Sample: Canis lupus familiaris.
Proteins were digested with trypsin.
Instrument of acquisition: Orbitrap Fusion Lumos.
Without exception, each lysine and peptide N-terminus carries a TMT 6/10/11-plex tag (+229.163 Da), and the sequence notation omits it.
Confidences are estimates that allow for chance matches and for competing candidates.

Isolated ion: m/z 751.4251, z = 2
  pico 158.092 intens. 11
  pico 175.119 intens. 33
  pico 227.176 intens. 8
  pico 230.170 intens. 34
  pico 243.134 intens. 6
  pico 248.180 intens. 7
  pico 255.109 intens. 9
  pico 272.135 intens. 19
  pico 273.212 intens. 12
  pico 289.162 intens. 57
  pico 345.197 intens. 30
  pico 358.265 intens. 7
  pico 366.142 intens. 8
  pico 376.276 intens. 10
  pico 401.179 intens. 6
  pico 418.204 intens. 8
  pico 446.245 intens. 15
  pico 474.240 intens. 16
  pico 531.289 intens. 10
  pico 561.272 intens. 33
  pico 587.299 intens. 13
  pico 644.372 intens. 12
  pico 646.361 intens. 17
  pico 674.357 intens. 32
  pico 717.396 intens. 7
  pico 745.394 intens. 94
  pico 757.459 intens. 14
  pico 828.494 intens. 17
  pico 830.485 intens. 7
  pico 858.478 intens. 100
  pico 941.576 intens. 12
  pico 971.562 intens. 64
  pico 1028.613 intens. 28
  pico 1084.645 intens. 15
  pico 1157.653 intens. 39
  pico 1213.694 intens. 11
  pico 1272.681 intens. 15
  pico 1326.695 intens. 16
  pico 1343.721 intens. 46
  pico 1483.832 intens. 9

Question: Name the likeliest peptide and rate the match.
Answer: DESLALLIENR
P(correct): 0.99

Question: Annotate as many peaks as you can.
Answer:
| m/z | ion |
|---|---|
| 175.119 | y_1 |
| 289.162 | y_2 |
| 418.204 | y_3 |
| 531.289 | y_4 |
| 644.372 | y_5 |
| 757.459 | y_6 |
| 828.494 | y_7 |
| 941.576 | y_8 |
| 1028.613 | y_9 |
| 1157.653 | y_10 |
| 345.197 | b_1 |
| 474.240 | b_2 |
| 561.272 | b_3 |
| 674.357 | b_4 |
| 745.394 | b_5 |
| 858.478 | b_6 |
| 971.562 | b_7 |
| 1084.645 | b_8 |
| 1213.694 | b_9 |
| 158.092 | y_1-NH3 |
| 272.135 | y_2-NH3 |
| 401.179 | y_3-NH3 |
| 446.245 | a_2 |
| 646.361 | a_4 |
| 717.396 | a_5 |
| 830.485 | a_6 |
| 227.176 | internal-LL |
| 243.134 | internal-IE |
| 230.170 | tag ion |

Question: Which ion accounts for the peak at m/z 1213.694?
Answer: m/z 1213.694 is identified as b_9, representing the first 9 residues (DESLALLIE), charge 1+.

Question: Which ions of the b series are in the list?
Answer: b1, b2, b3, b4, b5, b6, b7, b8 and b9.

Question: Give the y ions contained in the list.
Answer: y1, y2, y3, y4, y5, y6, y7, y8, y9 and y10.

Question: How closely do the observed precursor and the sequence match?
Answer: Against the calculated m/z of 751.4248, the error is +0.4 ppm.